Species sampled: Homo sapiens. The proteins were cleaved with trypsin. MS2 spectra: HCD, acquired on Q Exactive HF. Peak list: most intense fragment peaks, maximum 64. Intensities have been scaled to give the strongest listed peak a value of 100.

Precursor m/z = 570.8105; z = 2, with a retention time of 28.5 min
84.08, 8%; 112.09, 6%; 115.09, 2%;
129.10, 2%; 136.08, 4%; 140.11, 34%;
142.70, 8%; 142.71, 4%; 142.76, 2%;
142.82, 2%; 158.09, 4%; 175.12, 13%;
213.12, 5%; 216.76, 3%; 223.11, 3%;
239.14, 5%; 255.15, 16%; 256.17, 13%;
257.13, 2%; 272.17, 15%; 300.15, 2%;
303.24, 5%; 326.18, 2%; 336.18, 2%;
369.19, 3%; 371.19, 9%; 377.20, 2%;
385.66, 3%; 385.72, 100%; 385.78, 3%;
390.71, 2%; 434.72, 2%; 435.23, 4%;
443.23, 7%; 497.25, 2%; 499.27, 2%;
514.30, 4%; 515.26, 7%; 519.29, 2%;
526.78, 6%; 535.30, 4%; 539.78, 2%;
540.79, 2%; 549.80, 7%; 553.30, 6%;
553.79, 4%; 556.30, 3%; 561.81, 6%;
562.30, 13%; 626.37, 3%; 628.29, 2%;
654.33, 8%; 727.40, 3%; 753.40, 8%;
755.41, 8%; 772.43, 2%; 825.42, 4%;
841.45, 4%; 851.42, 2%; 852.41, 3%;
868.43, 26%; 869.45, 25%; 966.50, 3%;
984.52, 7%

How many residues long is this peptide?
Its length is 9 residues.

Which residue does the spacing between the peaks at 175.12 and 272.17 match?
A gap of 97.05 fits proline (P), residue mass 97.05.

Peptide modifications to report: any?
Yes, the following: propionylation on K2.

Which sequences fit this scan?
AK[Propionyl]DVRENPR [0.90]

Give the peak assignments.
112.09 -> R-NH3 immonium, 158.09 -> y1-NH3, 175.12 -> y1, 239.14 -> b2-NH3, 255.15 -> y2-NH3, 256.17 -> b2, 272.17 -> y2, 300.15 -> internal K[Propionyl]D, 336.18 -> y5^2, 369.19 -> y3-NH3, 371.19 -> b3, 377.20 -> y6-NH3^2, 385.72 -> y6^2, 434.72 -> y7-NH3^2, 435.23 -> b7^2, 443.23 -> y7^2, 497.25 -> y4-H2O, 515.26 -> y4, 526.78 -> y8-NH3^2, 535.30 -> y8^2, 561.81 -> precursor-H2O^2, 562.30 -> precursor-NH3^2, 626.37 -> b5, 654.33 -> y5-NH3, 753.40 -> y6-NH3, 755.41 -> b6, 841.45 -> a7, 852.41 -> b7-NH3, 868.43 -> y7-NH3, 869.45 -> b7, 966.50 -> b8